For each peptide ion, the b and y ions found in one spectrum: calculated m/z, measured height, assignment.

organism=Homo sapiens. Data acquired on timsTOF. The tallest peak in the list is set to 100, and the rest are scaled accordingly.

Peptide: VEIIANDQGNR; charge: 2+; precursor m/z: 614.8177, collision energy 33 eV
1129.560 : 3 "y10";
1054.516 : 1 "b10";
1000.517 : 24 "y9";
940.473 : 1 "b9";
887.433 : 60 "y8";
883.452 : 1 "b8";
774.349 : 100 "y7";
755.393 : 1 "b7";
703.312 : 34 "y6";
640.366 : 1 "b6";
589.269 : 11 "y5";
526.324 : 1 "b5";
474.242 : 12 "y4";
455.286 : 3 "b4";
346.183 : 5 "y3";
342.202 : 21 "b3";
289.162 : 1 "y2";
229.118 : 13 "b2"

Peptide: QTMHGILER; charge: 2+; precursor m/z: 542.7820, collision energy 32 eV
956.498 : 18 "y8";
855.451 : 7 "y7";
781.403 : 20 "b7";
724.410 : 88 "y6";
668.318 : 35 "b6";
587.351 : 100 "y5";
555.234 : 17 "b5";
530.330 : 56 "y4";
498.213 : 22 "b4";
417.246 : 50 "y3";
304.162 : 17 "y2";
230.114 : 12 "b2"

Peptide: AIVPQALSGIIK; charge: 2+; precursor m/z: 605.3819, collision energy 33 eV
1025.635 : 28 "y10";
926.567 : 100 "y9";
829.514 : 48 "y8";
780.461 : 75 "b8";
701.456 : 46 "y7";
630.419 : 43 "y6";
517.334 : 50 "y5";
430.302 : 51 "y4";
284.197 : 82 "b3"

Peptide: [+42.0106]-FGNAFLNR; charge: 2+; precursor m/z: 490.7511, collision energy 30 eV
806.383 : 24 "b7";
734.394 : 27 "y6";
692.340 : 40 "b6";
620.352 : 14 "y5";
579.256 : 11 "b5";
549.314 : 89 "y4";
432.188 : 51 "b4";
402.246 : 100 "y3";
289.162 : 29 "y2"

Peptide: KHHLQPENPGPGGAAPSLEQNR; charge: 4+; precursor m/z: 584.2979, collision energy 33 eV
985.506 : 15 "y9";
984.501 : 16 "b8";
914.469 : 35 "y8";
870.458 : 16 "b7";
843.432 : 26 "y7";
746.379 : 35 "y6";
746.376 : 37 "b15++";
710.858 : 52 "b14++";
675.842 : 41 "y14++";
675.339 : 77 "b13++";
659.347 : 39 "y5";
646.828 : 55 "b12++";
644.363 : 48 "b5";
618.318 : 17 "b11++";
569.791 : 71 "b10++";
546.263 : 69 "y4";
516.304 : 55 "b4";
492.754 : 100 "b8++";
422.220 : 65 "y7++";
417.220 : 38 "y3";
403.220 : 35 "b3";
371.211 : 33 "b6++"

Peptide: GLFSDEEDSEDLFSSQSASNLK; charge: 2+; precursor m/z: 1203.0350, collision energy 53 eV
1627.745 : 10 "y15";
1337.538 : 100 "b12";
1181.616 : 47 "y11";
1068.532 : 58 "y10";
921.464 : 31 "y9";
893.352 : 31 "b8";
834.432 : 61 "y8";
747.400 : 67 "y7";
619.341 : 52 "y6";
532.309 : 53 "y5";
520.240 : 71 "b5";
405.213 : 61 "b4"

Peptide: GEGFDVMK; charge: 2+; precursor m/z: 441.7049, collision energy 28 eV
696.339 : 100 "y6";
639.317 : 33 "y5";
492.249 : 36 "y4";
377.222 : 40 "y3";
278.153 : 48 "y2"

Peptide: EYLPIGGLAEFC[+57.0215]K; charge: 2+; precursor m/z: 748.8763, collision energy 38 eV
1204.639 : 18 "y11";
1091.555 : 48 "y10";
994.503 : 26 "y9";
881.419 : 58 "y8";
843.461 : 28 "b8";
824.397 : 34 "y7";
767.376 : 37 "y6";
673.356 : 41 "b6";
654.292 : 40 "y5";
583.254 : 41 "y4";
503.250 : 100 "b4";
454.212 : 30 "y3";
406.197 : 17 "b3";
307.143 : 18 "y2";
293.113 : 56 "b2"

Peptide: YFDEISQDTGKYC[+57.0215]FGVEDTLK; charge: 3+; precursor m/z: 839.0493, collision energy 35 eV
1231.566 : 11 "y10";
1176.539 : 32 "y20++";
1103.004 : 55 "y19++";
1099.458 : 4 "b9";
1068.503 : 42 "y9";
1045.491 : 18 "y18++";
998.410 : 11 "b8";
980.970 : 59 "y17++";
924.428 : 100 "y16++";
908.472 : 33 "y8";
883.383 : 20 "b7";
880.912 : 60 "y15++";
816.882 : 91 "y14++";
804.338 : 69 "b13++";
761.404 : 40 "y7";
759.369 : 45 "y13++";
755.325 : 32 "b6";
724.322 : 76 "b12++";
708.845 : 28 "y12++";
680.334 : 36 "y11++";
668.293 : 38 "b5";
616.287 : 44 "y10++";
605.314 : 40 "y5";
555.209 : 72 "b4";
534.755 : 36 "y9++";
476.271 : 33 "y4";
454.740 : 26 "y8++";
426.166 : 32 "b3";
361.245 : 43 "y3";
311.139 : 40 "b2"